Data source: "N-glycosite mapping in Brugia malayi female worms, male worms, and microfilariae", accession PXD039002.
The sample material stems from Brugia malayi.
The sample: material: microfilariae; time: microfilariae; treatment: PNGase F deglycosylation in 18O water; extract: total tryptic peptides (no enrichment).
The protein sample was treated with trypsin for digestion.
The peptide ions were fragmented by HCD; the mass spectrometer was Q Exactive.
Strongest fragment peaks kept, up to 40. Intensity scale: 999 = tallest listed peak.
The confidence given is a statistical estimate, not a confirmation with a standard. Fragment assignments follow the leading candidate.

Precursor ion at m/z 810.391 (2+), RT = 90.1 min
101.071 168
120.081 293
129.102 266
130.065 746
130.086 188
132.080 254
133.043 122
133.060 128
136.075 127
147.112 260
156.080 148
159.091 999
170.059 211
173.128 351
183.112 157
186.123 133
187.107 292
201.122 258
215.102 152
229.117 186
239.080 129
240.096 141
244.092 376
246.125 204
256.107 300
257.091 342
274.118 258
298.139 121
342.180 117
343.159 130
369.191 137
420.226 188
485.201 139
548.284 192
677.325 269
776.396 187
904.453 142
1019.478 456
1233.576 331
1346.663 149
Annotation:
147.11  y1 +K
420.23  y3 +C(+57.02)I
548.28  y4 +Q
677.33  y5 +E
776.40  y6 +V
904.45  y7 +Q
1019.48  y8 +D
1233.58  y10 +DV
1346.66  y11 +I
274.12  b2 +WS
129.10  y1-H2O
130.09  y1-NH3
256.11  b2-H2O
369.19  b3-H2O
246.13  a2
173.13  internal-SI-CO
183.11  internal-SI-H2O
187.11  internal-DV-CO
201.12  internal-SI
215.10  internal-DV
229.12  internal-ID
244.09  internal-DQ
343.16  internal-VDQ
101.07  immonium Q
133.04  immonium C(cam)
159.09  immonium W
Likeliest peptide: WSIDVDQVEQC(+57.02)IK
How sure: 0.99
Modifications: carbamidomethylation on C11; Intensity explained: 69%; Backbone bonds with an ion: 9 of 12; From protein: FACT complex subunit SSRP1 (Bm2524, A0A0K0J6D4); Position in protein: 92-104